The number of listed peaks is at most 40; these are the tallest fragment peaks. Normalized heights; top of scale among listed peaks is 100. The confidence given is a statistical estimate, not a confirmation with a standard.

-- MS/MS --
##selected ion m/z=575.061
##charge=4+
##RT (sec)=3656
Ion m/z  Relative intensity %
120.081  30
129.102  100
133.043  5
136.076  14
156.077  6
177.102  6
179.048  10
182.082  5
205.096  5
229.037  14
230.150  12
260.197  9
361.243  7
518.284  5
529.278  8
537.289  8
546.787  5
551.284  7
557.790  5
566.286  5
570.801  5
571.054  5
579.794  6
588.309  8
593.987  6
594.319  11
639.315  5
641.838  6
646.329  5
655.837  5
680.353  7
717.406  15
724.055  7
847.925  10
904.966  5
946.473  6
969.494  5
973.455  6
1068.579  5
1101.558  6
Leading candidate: KNTSARTENVKGFFGGLETKL
How sure: 0.90
Alternative assignments: n/a
Intensity explained: 26%; Cleavages seen: 6 of 20; Protein: Uncharacterized protein KIAA0513 (KIAA0513, O60268); Position in protein: 232-252; Protein's organism: Homo sapiens; Residues the ladder does not order: K1-V10, G12-F14, L17-E18, K20-L21
Peak identities: 120.081 = imm. F | 260.197 = y2 | 361.243 = y3 | 551.284 = b10²⁺ | 570.801 = precursor-NH3⁴⁺ | 571.054 = precursor-NH3⁴⁺ 13C | 646.329 = b18³⁺ | 717.406 = y7 | 847.925 = b16²⁺ | 1068.579 = y10 | 1101.558 = b10

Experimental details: Species: Homo sapiens. Sample conditions: material: frontal cortex; clinical group: Alzheimer's disease. Enzyme used for proteolysis: Lys-N. Data were collected with HCD fragmentation on Orbitrap Eclipse.